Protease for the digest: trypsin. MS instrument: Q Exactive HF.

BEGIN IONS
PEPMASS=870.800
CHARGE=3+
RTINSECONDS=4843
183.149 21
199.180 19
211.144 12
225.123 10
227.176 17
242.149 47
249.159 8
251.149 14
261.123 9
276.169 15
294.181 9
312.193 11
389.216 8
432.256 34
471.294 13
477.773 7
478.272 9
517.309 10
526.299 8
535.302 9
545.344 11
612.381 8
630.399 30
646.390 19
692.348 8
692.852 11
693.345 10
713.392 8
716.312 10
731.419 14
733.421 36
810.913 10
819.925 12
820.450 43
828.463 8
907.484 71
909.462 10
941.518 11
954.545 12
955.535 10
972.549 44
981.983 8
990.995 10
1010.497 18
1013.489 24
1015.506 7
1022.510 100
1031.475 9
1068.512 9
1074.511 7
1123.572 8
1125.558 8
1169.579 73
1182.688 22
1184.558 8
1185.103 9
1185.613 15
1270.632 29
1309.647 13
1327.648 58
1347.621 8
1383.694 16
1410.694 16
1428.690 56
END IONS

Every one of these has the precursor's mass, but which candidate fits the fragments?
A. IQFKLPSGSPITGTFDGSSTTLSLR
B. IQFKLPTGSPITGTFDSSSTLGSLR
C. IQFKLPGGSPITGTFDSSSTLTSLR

B - IQFKLPTGSPITGTFDSSSTLGSLR. A count of matched b and y ions gives 6 for A, 20 for B and 6 for C.

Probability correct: 99%
Peak identities: y4 432.256 | y5 545.344 | y6 646.390 | y7 733.421 | y8 820.450 | y9 907.484 | y10 1022.510 | y11 1169.579 | y12 1270.632 | y13 1327.648 | y14 1428.690 | y16(2+) 819.925 | y20(2+) 990.995 | b2 242.149 | b3 389.216 | b4 517.309 | b5 630.399 | b9 972.549 | b10(2+) 535.302 | b11 1182.688 | y13-18 1309.647 | y14-18 1410.694 | y16-18(2+) 810.913 | y20-18(2+) 981.983 | b2-17 225.123 | b5-18 612.381 | b9-18 954.545 | b9-18(2+) 477.773 | b10-18(2+) 526.299 | int(LP-28) 183.149 | int(LP) 211.144 | int(FK) 276.169 | int(LPT-18) 294.181 | int(LPT) 312.193